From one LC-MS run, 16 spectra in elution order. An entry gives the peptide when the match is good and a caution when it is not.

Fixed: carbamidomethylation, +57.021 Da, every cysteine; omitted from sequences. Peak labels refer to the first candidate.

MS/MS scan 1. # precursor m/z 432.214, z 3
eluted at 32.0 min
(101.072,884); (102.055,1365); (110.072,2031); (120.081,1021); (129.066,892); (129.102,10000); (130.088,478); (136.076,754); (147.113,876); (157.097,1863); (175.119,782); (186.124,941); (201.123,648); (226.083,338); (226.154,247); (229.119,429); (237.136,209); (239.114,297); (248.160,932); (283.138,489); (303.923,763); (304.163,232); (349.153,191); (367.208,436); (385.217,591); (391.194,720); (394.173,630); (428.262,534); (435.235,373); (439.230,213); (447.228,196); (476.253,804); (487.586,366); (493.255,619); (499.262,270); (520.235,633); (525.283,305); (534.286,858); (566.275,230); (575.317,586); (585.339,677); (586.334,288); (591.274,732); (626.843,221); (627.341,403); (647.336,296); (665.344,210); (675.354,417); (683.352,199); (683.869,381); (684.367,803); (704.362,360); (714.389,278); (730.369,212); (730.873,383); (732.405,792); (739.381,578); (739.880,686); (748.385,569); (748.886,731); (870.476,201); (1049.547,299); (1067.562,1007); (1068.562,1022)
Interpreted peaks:
mz,ion
175.119,y1 +R
304.163,y2 +E
391.194,y3 +S
520.235,y4 +E
591.274,y5 +A
226.154,b2 +KP
157.097,b3^2 +S
476.253,b4 +Y
575.317,b5 +V
704.362,b6 +E
102.055,E immonium
136.076,Y immonium
Matches:
1. KPSYVEAESER	almost certain, 99%
Likely interfering peptide: AGVENGKPTHFTVHTK, 4+, precursor 431.48. Ions: b2 129.066, y1 147.113, y2 248.160, y3 385.217, y5 585.339, y6 732.405, y9 1067.562

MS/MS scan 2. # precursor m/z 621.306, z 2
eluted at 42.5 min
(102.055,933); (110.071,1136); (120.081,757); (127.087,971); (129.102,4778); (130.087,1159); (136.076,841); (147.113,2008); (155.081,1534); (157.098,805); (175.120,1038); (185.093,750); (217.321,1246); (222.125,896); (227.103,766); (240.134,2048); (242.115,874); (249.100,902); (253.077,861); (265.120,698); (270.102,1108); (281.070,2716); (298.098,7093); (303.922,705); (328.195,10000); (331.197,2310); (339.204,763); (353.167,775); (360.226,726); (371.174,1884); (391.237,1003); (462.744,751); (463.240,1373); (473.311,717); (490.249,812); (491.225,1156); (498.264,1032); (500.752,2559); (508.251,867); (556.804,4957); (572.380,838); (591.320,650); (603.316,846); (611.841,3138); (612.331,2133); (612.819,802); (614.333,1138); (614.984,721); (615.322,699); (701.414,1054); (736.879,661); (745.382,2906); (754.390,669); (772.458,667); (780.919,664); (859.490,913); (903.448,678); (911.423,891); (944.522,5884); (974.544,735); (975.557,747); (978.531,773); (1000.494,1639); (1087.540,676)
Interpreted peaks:
mz,ion
147.113,y1 +K
331.197,y3 +PS
944.522,y8
298.098,b2 +CH
911.423,b7
129.102,y1-H2O
130.087,y1-NH3
270.102,a2
339.204,internal PLQ
614.333,internal PLQFQ
110.071,H immonium
120.081,F immonium
Matches:
1. CHPLQFQPSK	highly likely, 90%

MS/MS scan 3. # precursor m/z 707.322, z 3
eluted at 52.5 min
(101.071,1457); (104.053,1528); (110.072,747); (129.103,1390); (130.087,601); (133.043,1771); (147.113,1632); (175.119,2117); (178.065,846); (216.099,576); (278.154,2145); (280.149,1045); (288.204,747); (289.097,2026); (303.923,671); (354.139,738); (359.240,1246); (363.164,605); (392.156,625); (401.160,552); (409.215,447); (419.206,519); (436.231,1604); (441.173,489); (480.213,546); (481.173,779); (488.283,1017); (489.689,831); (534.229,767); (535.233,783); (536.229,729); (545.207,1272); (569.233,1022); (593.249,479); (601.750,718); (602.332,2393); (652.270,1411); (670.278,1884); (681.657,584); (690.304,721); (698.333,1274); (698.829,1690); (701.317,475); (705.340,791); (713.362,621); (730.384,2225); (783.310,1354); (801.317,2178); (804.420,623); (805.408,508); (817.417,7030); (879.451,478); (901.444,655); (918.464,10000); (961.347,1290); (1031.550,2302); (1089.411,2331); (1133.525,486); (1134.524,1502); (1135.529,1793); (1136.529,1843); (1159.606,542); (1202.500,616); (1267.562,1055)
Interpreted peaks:
mz,ion
175.119,y1 +R
288.204,y2 +L
359.240,y3 +A
488.283,y4 +E
602.332,y5 +N
730.384,y6 +Q
817.417,y7 +S
409.215,y7^2
918.464,y8 +T
1031.550,y9 +L
1159.606,y10 +Q
354.139,b3 +SEH
441.173,b4 +S
569.233,b5 +Q
670.278,b6 +T
801.317,b7 +M
401.160,b7^2
961.347,b8 +C
481.173,b8^2
1089.411,b9 +Q
545.207,b9^2
1202.500,b10 +L
601.750,b10^2
652.270,b11^2 +T
713.362,y6-NH3
901.444,y8-NH3
783.310,b7-H2O
392.156,b7-H2O^2
701.317,p-H2O^3
216.099,internal SQ
289.097,internal CQ
101.071,Q immonium
104.053,M immonium
110.072,H immonium
133.043,C(cam) immonium
Matches:
1. SEHSQTMCQLTSQNEALR	almost certain, 99%
Likely interfering peptide: RFDDAVVQSDMK, 2+, precursor 705.84. Ions: y1 147.113, y2 278.154, b3 419.206, y4 480.213, b4 534.229, b10 1133.525

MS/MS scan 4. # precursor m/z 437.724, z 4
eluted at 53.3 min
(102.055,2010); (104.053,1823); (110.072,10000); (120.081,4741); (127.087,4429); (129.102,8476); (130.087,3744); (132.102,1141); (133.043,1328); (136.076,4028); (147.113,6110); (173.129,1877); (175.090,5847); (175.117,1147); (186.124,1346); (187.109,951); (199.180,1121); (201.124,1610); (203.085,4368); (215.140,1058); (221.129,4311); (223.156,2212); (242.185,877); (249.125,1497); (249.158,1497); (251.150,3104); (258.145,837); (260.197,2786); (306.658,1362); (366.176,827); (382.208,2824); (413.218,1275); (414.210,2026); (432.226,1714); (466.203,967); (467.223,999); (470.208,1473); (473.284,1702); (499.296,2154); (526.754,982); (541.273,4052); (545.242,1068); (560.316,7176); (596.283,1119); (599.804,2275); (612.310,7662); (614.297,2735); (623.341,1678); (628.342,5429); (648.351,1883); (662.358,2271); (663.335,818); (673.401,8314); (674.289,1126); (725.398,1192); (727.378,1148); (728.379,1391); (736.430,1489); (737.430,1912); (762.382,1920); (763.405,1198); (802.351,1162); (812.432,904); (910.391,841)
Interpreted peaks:
mz,ion
147.113,y1 +K
413.218,y3 +HE
541.273,y5 +GA
612.310,y6 +A
306.658,y6^2
725.398,y7 +I
812.432,y8 +S
129.102,y1-H2O
130.087,y1-NH3
258.145,y2-H2O
467.223,y4-NH3
249.158,a2
102.055,E immonium
110.072,H immonium
133.043,C(cam) immonium
136.076,Y immonium
Matches:
1. IYKEIECSIAGAHEK	highly likely, 90%

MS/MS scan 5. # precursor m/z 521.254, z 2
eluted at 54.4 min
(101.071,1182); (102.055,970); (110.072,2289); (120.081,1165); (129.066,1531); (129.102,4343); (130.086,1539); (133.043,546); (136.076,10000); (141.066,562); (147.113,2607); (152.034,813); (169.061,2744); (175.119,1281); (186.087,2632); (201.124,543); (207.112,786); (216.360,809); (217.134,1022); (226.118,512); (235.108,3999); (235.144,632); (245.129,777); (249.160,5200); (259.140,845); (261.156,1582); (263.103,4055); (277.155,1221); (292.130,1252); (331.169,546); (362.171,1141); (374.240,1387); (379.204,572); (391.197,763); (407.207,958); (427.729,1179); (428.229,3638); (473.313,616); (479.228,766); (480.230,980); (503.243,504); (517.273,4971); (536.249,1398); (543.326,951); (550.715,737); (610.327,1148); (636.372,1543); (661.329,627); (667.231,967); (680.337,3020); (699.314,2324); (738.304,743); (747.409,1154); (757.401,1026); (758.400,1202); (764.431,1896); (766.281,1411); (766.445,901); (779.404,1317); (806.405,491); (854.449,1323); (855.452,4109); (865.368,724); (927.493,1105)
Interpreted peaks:
mz,ion
175.119,y1 +R
517.273,y5
259.140,y5^2
680.337,y6 +Y
779.404,y7 +V
263.103,b2 +DF
362.171,b3 +V
235.108,a2
120.081,F immonium
136.076,Y immonium
Matches:
1. DFVYPSSAR	almost certain, 98%
Likely interfering peptide: IYQYVINK, 2+, precursor 520.79. Ions: y1 147.113, y2 261.156, b2 277.155, y3 374.240, y5 636.372, y6 764.431, y7 927.493

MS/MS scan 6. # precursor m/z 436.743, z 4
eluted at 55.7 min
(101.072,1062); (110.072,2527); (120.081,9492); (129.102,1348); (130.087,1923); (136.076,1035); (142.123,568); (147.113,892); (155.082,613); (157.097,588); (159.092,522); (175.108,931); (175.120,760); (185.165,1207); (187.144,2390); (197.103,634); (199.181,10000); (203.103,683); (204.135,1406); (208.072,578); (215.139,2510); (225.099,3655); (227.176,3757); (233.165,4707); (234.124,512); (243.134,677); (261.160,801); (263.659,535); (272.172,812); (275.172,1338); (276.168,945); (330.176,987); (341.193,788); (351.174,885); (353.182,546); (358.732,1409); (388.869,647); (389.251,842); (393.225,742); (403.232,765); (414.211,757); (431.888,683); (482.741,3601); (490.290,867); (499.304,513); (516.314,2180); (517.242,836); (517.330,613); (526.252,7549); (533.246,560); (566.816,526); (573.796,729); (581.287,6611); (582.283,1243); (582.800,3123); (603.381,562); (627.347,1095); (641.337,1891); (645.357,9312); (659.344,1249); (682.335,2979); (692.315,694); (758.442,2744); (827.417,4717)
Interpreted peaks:
mz,ion
147.113,y1 +K
204.135,y2 +G
341.193,y3 +H
566.816,y10^2
203.103,b2 +TT
129.102,y1-H2O
130.087,y1-NH3
175.108,a2
101.072,Q immonium
110.072,H immonium
Matches:
1. TTQAPLHSVVQQLHGK	highly likely, 90%
Likely interfering peptide: LLELQAGK, 2+, precursor 436.27. Ions: b2 227.176, y3 275.172, y4 403.232, y5 516.314, y6 645.357, y7 758.442

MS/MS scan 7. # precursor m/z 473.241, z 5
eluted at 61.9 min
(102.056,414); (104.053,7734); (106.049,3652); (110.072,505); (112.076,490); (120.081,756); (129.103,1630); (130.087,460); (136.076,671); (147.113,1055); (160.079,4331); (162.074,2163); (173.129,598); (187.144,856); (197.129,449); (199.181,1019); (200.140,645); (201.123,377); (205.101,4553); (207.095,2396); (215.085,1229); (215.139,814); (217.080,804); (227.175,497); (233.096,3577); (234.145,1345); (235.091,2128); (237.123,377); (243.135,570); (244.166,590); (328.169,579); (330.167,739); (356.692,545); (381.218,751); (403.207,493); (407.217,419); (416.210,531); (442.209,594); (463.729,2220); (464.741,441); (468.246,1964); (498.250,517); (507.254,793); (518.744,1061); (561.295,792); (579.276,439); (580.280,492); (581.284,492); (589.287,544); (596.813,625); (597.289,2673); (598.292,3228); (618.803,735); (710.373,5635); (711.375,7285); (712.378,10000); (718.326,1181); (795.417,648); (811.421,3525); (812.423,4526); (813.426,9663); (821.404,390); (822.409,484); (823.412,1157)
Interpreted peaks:
mz,ion
147.113,y1 +K
244.166,y2 +P
518.744,y8^2
618.803,y10^2 +SI
507.254,b8^2
129.103,y1-H2O
130.087,y1-NH3
498.250,b8-H2O^2
102.056,a1
104.053,M immonium
110.072,H immonium
Matches:
1. EKDNIRQEISIMNCLHHPK	highly likely, 90%
Likely interfering peptide: MTLESFSK, 2+, precursor 471.73. Ions: b2 233.096, y2 234.145, y4 468.246, y5 597.289, y6 710.373, y7 811.421

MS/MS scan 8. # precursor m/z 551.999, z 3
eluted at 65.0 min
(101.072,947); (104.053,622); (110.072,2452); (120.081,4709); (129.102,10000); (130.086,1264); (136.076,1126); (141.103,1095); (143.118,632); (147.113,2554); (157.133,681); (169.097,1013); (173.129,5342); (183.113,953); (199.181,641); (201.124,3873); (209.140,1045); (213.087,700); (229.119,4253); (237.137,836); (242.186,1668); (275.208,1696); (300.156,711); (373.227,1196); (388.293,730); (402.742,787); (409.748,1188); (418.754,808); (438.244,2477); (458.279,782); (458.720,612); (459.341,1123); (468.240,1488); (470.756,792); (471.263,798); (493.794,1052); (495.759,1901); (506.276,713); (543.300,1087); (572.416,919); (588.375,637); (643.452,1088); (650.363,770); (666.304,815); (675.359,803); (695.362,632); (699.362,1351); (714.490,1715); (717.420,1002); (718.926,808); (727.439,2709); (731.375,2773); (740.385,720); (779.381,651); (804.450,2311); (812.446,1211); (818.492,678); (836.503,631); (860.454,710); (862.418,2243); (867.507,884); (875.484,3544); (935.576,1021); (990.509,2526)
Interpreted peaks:
mz,ion
147.113,y1 +K
275.208,y2 +K
388.293,y3 +L
572.416,y5 +IA
643.452,y6 +A
714.490,y7 +A
727.439,y13^2
201.124,b2 +SI
471.263,b4 +NR
699.362,b6 +PM
812.446,b7 +L
470.756,b8^2 +Q
506.276,b9^2 +A
129.102,y1-H2O
130.086,y1-NH3
718.926,y13-NH3^2
183.113,b2-H2O
173.129,a2
101.072,Q immonium
104.053,M immonium
Matches:
1. SINRPMLQAAIALKK	almost certain, 99%
Likely interfering peptide: LKMPEMNIK, 2+, precursor 552.30. Ions: b2 242.186, b3 373.227, y6 731.375, y7 862.418, y8 990.509

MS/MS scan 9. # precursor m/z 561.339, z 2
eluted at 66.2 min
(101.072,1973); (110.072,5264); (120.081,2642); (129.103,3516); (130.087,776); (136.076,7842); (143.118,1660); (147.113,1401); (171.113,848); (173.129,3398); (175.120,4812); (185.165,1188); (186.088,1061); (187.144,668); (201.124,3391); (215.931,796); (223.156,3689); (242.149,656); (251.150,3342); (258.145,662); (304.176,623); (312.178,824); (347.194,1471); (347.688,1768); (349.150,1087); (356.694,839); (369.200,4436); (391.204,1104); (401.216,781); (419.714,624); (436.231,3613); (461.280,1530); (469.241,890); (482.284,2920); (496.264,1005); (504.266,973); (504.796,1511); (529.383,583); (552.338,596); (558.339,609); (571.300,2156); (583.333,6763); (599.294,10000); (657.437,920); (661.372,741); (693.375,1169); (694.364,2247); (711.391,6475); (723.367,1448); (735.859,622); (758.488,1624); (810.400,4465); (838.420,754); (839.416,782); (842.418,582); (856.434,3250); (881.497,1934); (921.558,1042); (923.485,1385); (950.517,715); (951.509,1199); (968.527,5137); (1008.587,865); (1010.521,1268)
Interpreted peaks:
mz,ion
175.120,y1 +R
529.383,y4 +LLK
657.437,y5 +Q
758.488,y6 +T
921.558,y7 +Y
461.280,y7^2
1008.587,y8 +S
504.796,y8^2
201.124,b2 +LS
173.129,a2
552.338,p-H2O^2
101.072,Q immonium
136.076,Y immonium
Matches:
1. LSYTQLLKR	almost certain, 99%
Likely interfering peptide: HIANYISGIQTIGHR, 3+, precursor 560.64. Ions: b2 251.150, y2 312.178, y3 369.200, b4 436.231, y4 482.284, y5 583.333, b5 599.294, y6 711.391, b8 856.434, y8 881.497, y9 968.527

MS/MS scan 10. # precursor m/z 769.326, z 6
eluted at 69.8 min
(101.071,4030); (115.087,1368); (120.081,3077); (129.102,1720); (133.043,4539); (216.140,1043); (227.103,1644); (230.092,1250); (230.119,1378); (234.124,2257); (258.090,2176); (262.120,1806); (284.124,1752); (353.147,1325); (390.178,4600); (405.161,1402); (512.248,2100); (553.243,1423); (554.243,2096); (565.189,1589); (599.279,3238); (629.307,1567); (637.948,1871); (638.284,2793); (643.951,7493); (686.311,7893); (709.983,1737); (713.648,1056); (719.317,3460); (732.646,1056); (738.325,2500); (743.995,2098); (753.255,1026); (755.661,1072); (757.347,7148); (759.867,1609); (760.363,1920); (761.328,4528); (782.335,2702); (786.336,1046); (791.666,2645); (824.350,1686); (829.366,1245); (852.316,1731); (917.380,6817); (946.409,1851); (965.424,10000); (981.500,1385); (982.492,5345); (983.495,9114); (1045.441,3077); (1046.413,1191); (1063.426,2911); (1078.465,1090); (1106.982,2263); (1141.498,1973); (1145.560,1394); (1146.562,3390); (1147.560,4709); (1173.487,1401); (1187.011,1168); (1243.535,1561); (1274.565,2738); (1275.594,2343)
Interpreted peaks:
mz,ion
512.248,y4
599.279,y5 +S
686.311,y6 +S
757.347,y7 +A
917.380,y8 +C
1045.441,y9 +Q
1063.426,y18^2
1173.487,b9
829.366,b13^2
553.243,b13^3
965.424,b16^2 +ASN
643.951,b16^3
1078.465,b18^2 +PE
719.317,b18^3
1106.982,b19^2 +G
738.325,b19^3
1187.011,b20^2 +C
791.666,b20^3
1243.535,b21^2 +L
227.103,internal PE
258.090,internal PC
284.124,internal PEG
405.161,internal PCF
565.189,internal PCFC
753.255,internal PCFCMG
101.071,Q immonium
120.081,F immonium
133.043,C(cam) immonium
Matches:
1. TCSHCRPHHFHLSASNPEGCLPCFCMGVTQQCASSSYSR	highly likely, 90%

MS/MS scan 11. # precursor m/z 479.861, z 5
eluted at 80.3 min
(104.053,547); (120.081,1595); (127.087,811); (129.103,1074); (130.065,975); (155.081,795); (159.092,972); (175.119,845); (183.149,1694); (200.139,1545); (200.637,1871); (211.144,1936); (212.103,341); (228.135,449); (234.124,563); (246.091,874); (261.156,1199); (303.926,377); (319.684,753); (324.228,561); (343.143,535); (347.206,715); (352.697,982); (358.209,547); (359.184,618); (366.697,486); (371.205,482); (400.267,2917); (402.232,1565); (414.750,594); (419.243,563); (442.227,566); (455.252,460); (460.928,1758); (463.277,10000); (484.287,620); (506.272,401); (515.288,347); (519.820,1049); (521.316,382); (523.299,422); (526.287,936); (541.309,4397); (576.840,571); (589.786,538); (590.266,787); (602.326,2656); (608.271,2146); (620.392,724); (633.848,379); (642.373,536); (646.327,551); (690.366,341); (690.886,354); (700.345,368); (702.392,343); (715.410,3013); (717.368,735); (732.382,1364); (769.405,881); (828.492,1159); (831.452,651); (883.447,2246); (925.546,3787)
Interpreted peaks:
mz,ion
175.119,y1 +R
419.243,y3 +PF
506.272,y4 +S
717.368,y6 +PN
359.184,y6^2
690.366,b13^2
700.345,y6-NH3
831.452,b16-NH3^2
104.053,M immonium
120.081,F immonium
159.092,W immonium
Matches:
1. KPVKHTAMVSWGGVSIPNSPFR	about even, 60%

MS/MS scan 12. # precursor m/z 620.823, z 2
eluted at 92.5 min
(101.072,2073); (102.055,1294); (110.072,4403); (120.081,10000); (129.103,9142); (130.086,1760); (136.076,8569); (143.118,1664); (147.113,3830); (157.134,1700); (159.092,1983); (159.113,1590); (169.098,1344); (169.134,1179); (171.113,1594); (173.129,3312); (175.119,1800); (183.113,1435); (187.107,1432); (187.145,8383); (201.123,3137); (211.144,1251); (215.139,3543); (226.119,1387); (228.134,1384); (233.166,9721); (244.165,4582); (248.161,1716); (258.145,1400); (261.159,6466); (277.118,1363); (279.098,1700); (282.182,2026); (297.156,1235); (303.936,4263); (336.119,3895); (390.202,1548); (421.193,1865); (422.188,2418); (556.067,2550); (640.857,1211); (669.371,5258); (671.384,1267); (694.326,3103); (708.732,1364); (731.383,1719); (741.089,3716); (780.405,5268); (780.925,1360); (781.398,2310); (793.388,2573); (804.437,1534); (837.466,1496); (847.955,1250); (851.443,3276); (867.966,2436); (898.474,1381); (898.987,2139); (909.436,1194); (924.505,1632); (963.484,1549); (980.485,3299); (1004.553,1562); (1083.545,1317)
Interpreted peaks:
mz,ion
147.113,y1 +K
780.405,y6
851.443,y7 +A
980.485,y8 +E
261.159,b2 +LF
390.202,b3 +E
129.103,y1-H2O
130.086,y1-NH3
258.145,y2-NH3
233.166,a2
101.072,Q immonium
102.055,E immonium
120.081,F immonium
Matches:
1. LFEAPNFFQK	highly likely, 90%

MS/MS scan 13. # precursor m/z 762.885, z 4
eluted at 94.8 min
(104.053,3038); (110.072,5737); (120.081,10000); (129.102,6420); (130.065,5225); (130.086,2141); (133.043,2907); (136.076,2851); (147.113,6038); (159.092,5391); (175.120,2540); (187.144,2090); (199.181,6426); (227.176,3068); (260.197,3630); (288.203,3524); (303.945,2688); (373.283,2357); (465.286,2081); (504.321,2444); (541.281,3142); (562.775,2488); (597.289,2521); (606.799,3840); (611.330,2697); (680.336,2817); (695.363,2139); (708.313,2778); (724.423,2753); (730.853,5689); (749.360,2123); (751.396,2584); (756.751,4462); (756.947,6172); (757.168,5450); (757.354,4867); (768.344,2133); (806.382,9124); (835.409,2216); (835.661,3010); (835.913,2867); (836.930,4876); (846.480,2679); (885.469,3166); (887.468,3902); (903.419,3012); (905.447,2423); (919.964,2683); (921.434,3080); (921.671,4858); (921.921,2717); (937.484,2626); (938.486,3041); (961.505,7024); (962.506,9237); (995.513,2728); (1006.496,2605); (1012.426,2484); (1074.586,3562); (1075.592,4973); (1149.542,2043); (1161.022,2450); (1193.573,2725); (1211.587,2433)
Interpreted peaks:
mz,ion
175.120,y1 +R
288.203,y2 +I
749.360,y6
806.382,y7 +G
905.447,y8 +V
1006.496,y9 +T
751.396,b13^2
836.930,b15^2 +GN
885.469,b16^2 +P
919.964,b17-H2O^2
110.072,H immonium
133.043,C(cam) immonium
159.092,W immonium
Matches:
1. SSLVHLLCHNQVLGNPSWTVGCSVDIR	highly likely, 90%
Likely interfering peptide: IITHPNFNGNTLDNDIMLIK, 3+, precursor 761.73. Ions: y1 147.113, b2 227.176, y2 260.197, y3 373.283, y4 504.321, y7 846.480, b8 937.484, y8 961.505, y9 1074.586

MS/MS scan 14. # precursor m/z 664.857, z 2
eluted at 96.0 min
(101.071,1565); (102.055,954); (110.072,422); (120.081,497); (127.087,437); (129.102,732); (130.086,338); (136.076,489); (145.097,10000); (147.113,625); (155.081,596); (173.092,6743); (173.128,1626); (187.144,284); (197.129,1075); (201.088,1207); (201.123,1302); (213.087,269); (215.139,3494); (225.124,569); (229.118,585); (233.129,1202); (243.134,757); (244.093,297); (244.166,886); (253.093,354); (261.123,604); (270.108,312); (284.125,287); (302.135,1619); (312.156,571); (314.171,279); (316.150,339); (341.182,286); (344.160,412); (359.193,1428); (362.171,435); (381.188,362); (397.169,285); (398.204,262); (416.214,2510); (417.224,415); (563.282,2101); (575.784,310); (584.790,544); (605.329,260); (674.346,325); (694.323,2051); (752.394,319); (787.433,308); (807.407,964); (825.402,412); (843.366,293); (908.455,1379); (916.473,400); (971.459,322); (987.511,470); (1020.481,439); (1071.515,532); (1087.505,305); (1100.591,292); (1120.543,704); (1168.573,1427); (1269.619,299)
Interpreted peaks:
mz,ion
674.346,y6
787.433,y7 +L
916.473,y8 +E
987.511,y9 +A
1100.591,y10 +L
229.118,b2 +EV
344.160,y3-NH3
102.055,a1
201.123,a2
Matches:
1. EVLAELEALEGR	highly likely, 90%
Likely interfering peptide: TAELSLDQFHDKTPYTIMFGPDK, 4+, precursor 664.32. Ions: y1 147.113, b2 173.092, b3 302.135, y3 359.193, y4 416.214, y5 563.282, y6 694.323, y7 807.407, y8 908.455, y9 1071.515, y10 1168.573, y11 1269.619

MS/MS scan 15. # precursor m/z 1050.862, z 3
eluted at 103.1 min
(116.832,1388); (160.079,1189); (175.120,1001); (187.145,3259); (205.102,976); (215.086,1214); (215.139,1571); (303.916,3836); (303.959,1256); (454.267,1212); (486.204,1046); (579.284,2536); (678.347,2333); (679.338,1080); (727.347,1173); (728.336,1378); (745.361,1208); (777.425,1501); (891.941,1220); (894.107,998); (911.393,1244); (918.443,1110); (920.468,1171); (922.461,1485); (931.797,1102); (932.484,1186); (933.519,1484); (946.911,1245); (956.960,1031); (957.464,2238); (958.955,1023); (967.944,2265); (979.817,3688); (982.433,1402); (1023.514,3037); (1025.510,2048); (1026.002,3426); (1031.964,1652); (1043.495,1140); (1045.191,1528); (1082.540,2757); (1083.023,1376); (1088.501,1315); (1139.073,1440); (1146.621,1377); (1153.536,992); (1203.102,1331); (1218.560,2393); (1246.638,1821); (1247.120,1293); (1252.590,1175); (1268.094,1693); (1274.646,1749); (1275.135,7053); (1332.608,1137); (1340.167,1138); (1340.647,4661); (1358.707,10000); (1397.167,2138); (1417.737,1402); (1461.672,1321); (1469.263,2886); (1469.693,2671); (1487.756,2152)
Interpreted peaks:
mz,ion
175.120,y1 +R
956.960,y16^2
1025.510,y17^2 +H
1274.646,y22^2
215.139,b2 +TL
1340.167,b24^2
727.347,y12-H2O^2
454.267,b5-H2O
1082.540,b20-NH3^2
1139.073,b21-NH3^2
187.145,a2
1045.191,p-NH3^3
957.464,y16^2 iso1
Matches:
1. TLGSLMGSQLLHMRPGELQMLCPQEAPR	about even, 60%

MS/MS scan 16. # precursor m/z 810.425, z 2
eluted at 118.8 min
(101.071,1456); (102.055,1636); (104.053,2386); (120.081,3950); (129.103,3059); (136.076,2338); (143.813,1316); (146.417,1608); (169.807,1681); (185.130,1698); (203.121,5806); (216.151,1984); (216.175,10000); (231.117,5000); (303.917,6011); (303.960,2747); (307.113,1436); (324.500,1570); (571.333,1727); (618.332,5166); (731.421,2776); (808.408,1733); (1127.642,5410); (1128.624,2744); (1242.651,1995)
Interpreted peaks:
mz,ion
618.332,y6
731.421,y7 +I
1127.642,y10 +PWL
1242.651,y11 +D
231.117,b2 +MV
203.121,a2
104.053,M immonium
120.081,F immonium
Matches:
1. MVFDPWLIGPAFAR	highly likely, 90%

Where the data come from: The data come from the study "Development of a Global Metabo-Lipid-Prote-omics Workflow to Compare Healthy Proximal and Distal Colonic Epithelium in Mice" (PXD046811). The sample was sourced from Mus musculus. MTBE/MeOH/NH4Cl extraction; protein pellet lysed in urea, reduced, alkylated, trypsin digested, C18 desalted; nanoLC Q Exactive HF-X, DDA, positive mode. The sample: genotype: wild type; health: healthy. Digestion enzyme: trypsin. MS/MS on Q Exactive HF-X, fragmentation by HCD.